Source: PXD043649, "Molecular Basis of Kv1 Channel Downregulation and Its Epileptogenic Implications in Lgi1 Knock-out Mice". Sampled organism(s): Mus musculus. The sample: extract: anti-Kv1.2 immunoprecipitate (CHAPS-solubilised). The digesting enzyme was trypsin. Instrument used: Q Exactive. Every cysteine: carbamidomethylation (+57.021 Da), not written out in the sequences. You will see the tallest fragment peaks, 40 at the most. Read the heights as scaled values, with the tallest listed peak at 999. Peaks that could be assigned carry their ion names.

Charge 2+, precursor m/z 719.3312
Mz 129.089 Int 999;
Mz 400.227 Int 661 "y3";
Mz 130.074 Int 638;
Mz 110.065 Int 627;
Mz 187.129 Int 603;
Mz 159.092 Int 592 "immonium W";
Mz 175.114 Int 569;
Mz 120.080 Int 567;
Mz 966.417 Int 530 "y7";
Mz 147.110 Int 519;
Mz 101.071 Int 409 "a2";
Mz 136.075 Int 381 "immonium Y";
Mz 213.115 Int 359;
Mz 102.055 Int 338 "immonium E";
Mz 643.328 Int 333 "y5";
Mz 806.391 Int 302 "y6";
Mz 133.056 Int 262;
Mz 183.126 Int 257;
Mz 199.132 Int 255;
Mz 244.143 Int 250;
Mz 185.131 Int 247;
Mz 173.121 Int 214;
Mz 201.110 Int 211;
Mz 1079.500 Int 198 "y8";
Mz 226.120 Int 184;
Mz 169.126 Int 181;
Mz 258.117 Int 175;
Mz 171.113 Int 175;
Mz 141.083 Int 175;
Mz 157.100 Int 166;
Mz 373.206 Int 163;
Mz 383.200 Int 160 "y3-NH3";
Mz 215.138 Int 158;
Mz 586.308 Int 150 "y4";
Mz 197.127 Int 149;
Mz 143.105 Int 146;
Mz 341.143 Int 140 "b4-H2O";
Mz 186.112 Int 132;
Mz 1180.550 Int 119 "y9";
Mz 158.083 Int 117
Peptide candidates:
1) GAETLCYGWPQR (0.99)
Mods: only the fixed ones; Calculated mass: 1436.6507 Da; Precursor error: -2.0 ppm; Protein match: Isoform 2 of PH and SEC7 domain-containing protein 1 (Psd, Q5DTT2-2); Stretches of unproven order: G1-E3, P10-R12